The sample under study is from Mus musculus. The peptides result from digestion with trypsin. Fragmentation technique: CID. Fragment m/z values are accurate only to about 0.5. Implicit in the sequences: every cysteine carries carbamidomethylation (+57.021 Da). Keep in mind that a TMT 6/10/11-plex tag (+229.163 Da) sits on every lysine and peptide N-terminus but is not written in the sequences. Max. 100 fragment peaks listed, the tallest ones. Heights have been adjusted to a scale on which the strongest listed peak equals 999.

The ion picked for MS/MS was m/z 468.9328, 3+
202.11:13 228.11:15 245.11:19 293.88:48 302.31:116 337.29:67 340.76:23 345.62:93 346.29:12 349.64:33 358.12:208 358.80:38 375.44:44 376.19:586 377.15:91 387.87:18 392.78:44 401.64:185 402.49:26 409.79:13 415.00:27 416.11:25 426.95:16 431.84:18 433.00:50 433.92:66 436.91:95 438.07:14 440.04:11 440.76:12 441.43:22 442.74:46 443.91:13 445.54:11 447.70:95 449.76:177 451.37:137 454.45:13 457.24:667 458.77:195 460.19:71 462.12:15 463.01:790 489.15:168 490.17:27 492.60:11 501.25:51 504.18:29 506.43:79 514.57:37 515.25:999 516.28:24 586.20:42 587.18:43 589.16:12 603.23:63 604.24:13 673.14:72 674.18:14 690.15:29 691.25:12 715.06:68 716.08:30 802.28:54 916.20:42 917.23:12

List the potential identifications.
NQDQSNLK
Conf.: firm, 98%
Lower-ranked matches: none in contention

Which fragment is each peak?
302.31 is y3++, 345.62 is y4++, 358.12 is b4++ or y1-H2O, 376.19 is y1, 377.15 is y1 iso1, 401.64 is b5++, 449.76 is b6-H2O++, 458.77 is b6++, 463.01 is precursor-H2O+++, 489.15 is y2, 490.17 is y2 iso1, 515.25 is b7++, 586.20 is y3-NH3, 587.18 is b3, 603.23 is y3, 604.24 is y3 iso1, 690.15 is y4, 691.25 is y4 iso1, 802.28 is b5, 916.20 is b6, 917.23 is b6 iso1

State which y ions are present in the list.
y1, y2, y3 and y4.

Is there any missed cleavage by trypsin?
Zero.